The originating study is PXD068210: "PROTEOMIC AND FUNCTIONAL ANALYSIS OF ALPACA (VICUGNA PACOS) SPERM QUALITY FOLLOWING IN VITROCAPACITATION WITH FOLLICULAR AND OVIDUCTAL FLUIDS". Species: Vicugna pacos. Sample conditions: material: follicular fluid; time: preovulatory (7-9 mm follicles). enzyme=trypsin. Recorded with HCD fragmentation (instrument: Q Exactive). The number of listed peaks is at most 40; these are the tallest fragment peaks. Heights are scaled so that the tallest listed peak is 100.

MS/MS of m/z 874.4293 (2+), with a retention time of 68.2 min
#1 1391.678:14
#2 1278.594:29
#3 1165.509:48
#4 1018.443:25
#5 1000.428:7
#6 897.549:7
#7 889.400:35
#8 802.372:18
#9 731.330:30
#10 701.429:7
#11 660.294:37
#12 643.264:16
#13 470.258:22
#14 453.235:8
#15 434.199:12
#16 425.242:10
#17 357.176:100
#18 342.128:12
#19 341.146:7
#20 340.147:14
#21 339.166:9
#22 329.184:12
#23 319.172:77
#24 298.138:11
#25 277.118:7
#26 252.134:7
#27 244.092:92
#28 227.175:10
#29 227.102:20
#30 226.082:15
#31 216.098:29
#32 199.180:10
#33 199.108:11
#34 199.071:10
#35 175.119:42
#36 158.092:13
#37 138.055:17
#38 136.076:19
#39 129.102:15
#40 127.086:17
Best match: NELLLFESAAPEDSGR
P(correct): 99%
Close rivals: none in contention
Mass error: +0.9 ppm
Bonds covered: 12 of 15
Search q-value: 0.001
Source protein: Basement membrane-specific heparan sulfate proteoglycan core protein isoform X1 (HSPG2, A0ABM5EDP3)
Protein's organism: Vicugna pacos
Neutral mass: 1746.844 Da
Residues the ladder does not order: N1-E2, P11-E12, S14-G15
Assignments: [(158.092, "y1-NH3"), (175.119, "y1"), (199.108, "internal-PE-CO"), (199.180, "internal-LL-CO"), (216.098, "a2"), (226.082, "b2-H2O"), (227.102, "internal-PE"), (227.175, "internal-LL"), (244.092, "b2"), (277.118, "internal-FE"), (298.138, "internal-APE"), (319.172, "y3"), (329.184, "a3"), (339.166, "b3-H2O"), (340.147, "b3-NH3"), (342.128, "internal-PED"), (357.176, "b3"), (434.199, "y4"), (453.235, "b4-NH3"), (470.258, "b4"), (643.264, "y6-NH3"), (660.294, "y6"), (731.330, "y7"), (802.372, "y8"), (889.400, "y9"), (1000.428, "y10-H2O"), (1018.443, "y10"), (1165.509, "y11"), (1278.594, "y12"), (1391.678, "y13")]